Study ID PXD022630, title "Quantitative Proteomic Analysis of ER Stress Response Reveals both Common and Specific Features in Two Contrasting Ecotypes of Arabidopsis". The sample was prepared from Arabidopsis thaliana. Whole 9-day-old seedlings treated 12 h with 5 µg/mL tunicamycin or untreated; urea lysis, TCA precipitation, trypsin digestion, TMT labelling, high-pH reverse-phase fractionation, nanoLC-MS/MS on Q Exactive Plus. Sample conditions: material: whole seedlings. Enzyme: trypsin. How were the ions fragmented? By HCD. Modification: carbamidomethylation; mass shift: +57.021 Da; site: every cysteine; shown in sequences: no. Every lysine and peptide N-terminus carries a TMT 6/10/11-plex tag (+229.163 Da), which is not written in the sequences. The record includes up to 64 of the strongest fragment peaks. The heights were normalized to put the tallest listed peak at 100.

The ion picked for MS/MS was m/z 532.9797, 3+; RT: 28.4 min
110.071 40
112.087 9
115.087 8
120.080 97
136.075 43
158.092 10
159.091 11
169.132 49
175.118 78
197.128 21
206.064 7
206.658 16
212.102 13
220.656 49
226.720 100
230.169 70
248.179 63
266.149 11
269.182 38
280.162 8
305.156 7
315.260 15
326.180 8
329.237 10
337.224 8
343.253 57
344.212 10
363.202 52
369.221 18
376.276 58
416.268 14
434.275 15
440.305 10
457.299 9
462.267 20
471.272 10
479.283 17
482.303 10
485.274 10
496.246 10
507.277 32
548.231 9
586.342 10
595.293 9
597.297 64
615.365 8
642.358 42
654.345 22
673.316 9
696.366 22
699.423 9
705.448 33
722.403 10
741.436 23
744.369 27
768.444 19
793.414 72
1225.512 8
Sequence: LPPPAVPVTASYR
Match probability: 99%
Modifications: only the fixed ones
Elemental formula: C72[13C]4H122N17[15N]O19
Calculated monoisotopic mass: 1595.9238 Da
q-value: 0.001
Precursor neutral mass: 1595.917 Da
Interpreted peaks: [(112.087, "imm(R-NH3)"), (136.075, "imm(Y)"), (158.092, "y1-NH3"), (175.118, "y1"), (230.169, "whole tag"), (266.149, "int PPA"), (315.260, "a1"), (343.253, "b1"), (363.202, "int PPPA"), (440.305, "b2"), (462.267, "int PPPAV"), (496.246, "y4"), (597.297, "y5"), (696.366, "y6"), (705.448, "b5"), (793.414, "y7")]